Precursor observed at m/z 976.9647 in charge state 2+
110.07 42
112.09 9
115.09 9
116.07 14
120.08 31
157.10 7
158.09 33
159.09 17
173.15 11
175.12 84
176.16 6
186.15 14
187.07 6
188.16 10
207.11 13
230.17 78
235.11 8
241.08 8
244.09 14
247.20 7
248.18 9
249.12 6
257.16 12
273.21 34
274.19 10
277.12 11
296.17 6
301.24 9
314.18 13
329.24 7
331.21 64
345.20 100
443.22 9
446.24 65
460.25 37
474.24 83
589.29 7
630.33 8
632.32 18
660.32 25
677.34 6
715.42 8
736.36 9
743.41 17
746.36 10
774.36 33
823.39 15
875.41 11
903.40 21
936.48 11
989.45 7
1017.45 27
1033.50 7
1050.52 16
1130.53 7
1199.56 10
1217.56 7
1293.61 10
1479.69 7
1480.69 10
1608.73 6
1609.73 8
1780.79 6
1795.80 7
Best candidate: [TMT6plex]-DEWNENLSFEEGVR
Confidence: secure
Competing matches: nothing close
Mods: a TMT 6/10/11-plex tag on the N-terminus; Formula: C82[13C]4H126N21[15N]O30; Intensity explained: 81%; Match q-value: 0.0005; Order not shown by the fragments: none
Explained peaks: 175.12 = y_1, 274.19 = y_2, 331.21 = y_3, 460.25 = y_4, 589.29 = y_5, 736.36 = y_6, 823.39 = y_7, 936.48 = y_8, 1050.52 = y_9, 1293.61 = y_11, 1479.69 = y_12, 1608.73 = y_13, 345.20 = b_1, 474.24 = b_2, 660.32 = b_3, 774.36 = b_4, 903.40 = b_5, 1017.45 = b_6, 1130.53 = b_7, 1217.56 = b_8, 158.09 = y_1-NH3, 257.16 = y_2-NH3, 314.18 = y_3-NH3, 443.22 = y_4-NH3, 1033.50 = y_9-NH3, 1199.56 = b_8-H2O, 446.24 = a_2, 632.32 = a_3, 746.36 = a_4, 875.41 = a_5, 989.45 = a_6, 157.10 = internal GV, 187.07 = internal EG, 207.11 = internal SF-CO, 235.11 = internal SF, 244.09 = internal NE, 249.12 = internal FE-CO, 277.12 = internal FE, 112.09 = imm(R-NH3), 120.08 = imm(F), 159.09 = imm(W), 230.17 = whole tag, 1480.69 = y_12 M+1, 1609.73 = y_13 M+1

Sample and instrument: Species: Lathyrus oleraceus subsp. oleraceus. Experimental condition: material: seed protein isolate. Enzyme: trypsin. Fragmentation: HCD; instrument: Q Exactive.